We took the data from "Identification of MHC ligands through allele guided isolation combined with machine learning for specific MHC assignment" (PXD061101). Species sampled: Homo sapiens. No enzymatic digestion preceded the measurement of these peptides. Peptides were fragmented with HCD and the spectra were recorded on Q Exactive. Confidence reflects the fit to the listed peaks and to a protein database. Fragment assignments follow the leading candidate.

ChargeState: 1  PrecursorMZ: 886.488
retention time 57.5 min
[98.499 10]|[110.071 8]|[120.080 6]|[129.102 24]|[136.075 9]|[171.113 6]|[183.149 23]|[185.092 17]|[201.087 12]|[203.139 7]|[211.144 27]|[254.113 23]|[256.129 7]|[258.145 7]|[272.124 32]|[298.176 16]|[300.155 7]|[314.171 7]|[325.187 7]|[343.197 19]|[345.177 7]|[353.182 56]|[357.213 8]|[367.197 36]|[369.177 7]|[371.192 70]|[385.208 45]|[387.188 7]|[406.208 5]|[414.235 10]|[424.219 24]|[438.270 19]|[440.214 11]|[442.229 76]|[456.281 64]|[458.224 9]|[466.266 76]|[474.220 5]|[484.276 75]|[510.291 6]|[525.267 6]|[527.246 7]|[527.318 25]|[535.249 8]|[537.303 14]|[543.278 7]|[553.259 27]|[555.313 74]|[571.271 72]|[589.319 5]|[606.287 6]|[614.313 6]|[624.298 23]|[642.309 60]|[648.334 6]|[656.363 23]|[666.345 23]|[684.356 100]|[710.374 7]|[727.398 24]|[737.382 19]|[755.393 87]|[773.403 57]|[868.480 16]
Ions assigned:
203.139,y2
589.319,y6
773.403,y8
211.144,b2
298.176,b3
385.208,b4
484.276,b5
555.313,b6
684.356,b7
755.393,b8
314.171,y3-H2O
367.197,b4-H2O
466.266,b5-H2O
537.303,b6-H2O
666.345,b7-H2O
737.382,b8-H2O
183.149,a2
357.213,a4
456.281,a5
527.318,a6
656.363,a7
727.398,a8
868.480,precursor-H2O
171.113,internal-VA
185.092,internal-PS
201.087,internal-AE
254.113,internal-PSS-H2O
258.145,internal-SVA
272.124,internal-PSS
300.155,internal-VAE
345.177,internal-SSVA
371.192,internal-PSSV
387.188,internal-SVAE
442.229,internal-PSSVA
571.271,internal-PSSVAE
Top hit: IPSSVAEAL
Certainty: 0.99
Molecular formula: C39H67N9O14
Bonds covered: 8 of 8
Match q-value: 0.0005
Organism: Homo sapiens
Observed mass: 885.481 Da
Order not fixed by the main ion series: none